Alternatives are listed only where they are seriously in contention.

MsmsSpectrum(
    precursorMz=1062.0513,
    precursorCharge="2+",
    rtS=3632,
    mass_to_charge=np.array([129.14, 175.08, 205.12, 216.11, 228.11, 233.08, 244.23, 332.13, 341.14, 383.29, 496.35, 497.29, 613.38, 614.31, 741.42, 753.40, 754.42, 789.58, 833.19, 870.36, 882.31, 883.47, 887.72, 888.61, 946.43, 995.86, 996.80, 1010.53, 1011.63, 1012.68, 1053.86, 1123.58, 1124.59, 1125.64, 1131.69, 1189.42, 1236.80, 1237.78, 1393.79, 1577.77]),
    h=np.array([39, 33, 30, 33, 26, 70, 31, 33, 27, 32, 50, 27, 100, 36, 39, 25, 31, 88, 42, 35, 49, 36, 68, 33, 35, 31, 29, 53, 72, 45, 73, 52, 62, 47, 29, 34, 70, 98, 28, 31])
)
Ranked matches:
1. TMVQSPSGVILQEAADIHAR (prob. 0.99)
Mods: none
Elemental formula: C90H151N27O30S
Mass error: +1.9 ppm
Share of listed intensity explained: 41%
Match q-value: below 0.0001
Source protein: Desmoplakin (Dsp, E9Q557)
Location: 995-1014
Species: Mus musculus
Matched peaks: y1 = 175.08; a2 = 205.12; y2-H2O = 228.11; b2 = 233.08; b3 = 332.13; y3 = 383.29; y4 = 496.35; y7 = 753.40; b9-NH3 = 870.36; y8 = 882.31; y8 13C = 883.47; y9 = 1010.53; y19++ = 1011.63; prec-NH3++ = 1053.86; y10 = 1123.58; y11 = 1236.80

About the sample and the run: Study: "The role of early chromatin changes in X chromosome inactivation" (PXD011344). This sample is of Mus musculus origin. Conditions of this sample: strain: TX1072 female embryonic stem cell line or derived clone; material: embryonic stem cell nuclear extract; extract: anti-FLAG immunoprecipitation, on-bead digest. Enzyme: trypsin. Instrument: Orbitrap Fusion; fragmentation: HCD. Fragment masses are of low resolution, good to about 0.5 m/z.